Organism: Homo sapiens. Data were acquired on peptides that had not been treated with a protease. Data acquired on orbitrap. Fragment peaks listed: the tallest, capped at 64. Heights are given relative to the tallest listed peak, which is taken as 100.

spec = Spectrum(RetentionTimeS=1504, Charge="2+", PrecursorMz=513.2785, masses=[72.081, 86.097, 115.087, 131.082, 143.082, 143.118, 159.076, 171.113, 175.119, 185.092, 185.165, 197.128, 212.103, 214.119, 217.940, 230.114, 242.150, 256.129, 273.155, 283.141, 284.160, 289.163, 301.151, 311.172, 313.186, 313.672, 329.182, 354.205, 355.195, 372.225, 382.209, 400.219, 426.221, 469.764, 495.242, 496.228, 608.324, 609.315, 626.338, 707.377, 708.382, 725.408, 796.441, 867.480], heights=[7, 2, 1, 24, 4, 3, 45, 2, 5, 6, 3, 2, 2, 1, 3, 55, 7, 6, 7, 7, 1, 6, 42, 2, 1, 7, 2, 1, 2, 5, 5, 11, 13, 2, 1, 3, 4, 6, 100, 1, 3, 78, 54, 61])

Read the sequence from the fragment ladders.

The neutral mass is 1024.542 Da for the 2+ precursor at m/z 513.2785.

The y series is read from the C-terminus and starts from water plus a proton (19.018):
y1 175.119: +156.101 = R
y2 289.163: +114.044 = N
y3 426.221: +137.058 = H
y5 626.338: +200.117 = a gap (could be L/I + S, or T + V, in either order)
y6 725.408: +99.070 = V
y7 796.441: +71.033 = A
y8 867.480: +71.039 = A
Between the last y ion and the whole peptide (MH+): 158.07 = a gap (could be A + S, or G + T, in either order)

b-ion ladder, read starting at the N-terminus, from a single proton (1.007):
b2 159.076: +158.069 = a gap (could be A + S, or G + T, in either order)
b3 230.114: +71.038 = A
b4 301.151: +71.037 = A
b5 400.219: +99.068 = V

From these steps alone: [158.069 Da]AAV[200.117 Da]HNR.

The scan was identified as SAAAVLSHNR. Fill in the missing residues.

SA weighs 158.069, for the gap of 158.069.
LS weighs 200.116, for the gap of 200.117.
Its calculated mass is 1024.541 Da, and the precursor gives 1024.542.

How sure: confident, 99%
Peak identities: imm(V) = 72.081, imm(L/I) = 86.097, AA-28 internal = 115.087, a2 = 131.082, AA internal = 143.082, AV-28 internal = 143.118, b2 = 159.076, AV internal = 171.113, y1 = 175.119, b3-18 = 212.103, AAA internal = 214.119, b3 = 230.114, AAV internal = 242.150, a4 = 273.155, b4-18 = 283.141, y2 = 289.163, b4 = 301.151, AAAV internal = 313.186, y5^2 = 313.672, y6-18^2 = 354.205, a5 = 372.225, b5-18 = 382.209, b5 = 400.219, y3 = 426.221, y9^2 = 469.764, y4-18 = 495.242, y4-17 = 496.228, y5-18 = 608.324, y5-17 = 609.315, y5 = 626.338, y6-17 = 708.382, y6 = 725.408, y7 = 796.441, y8 = 867.480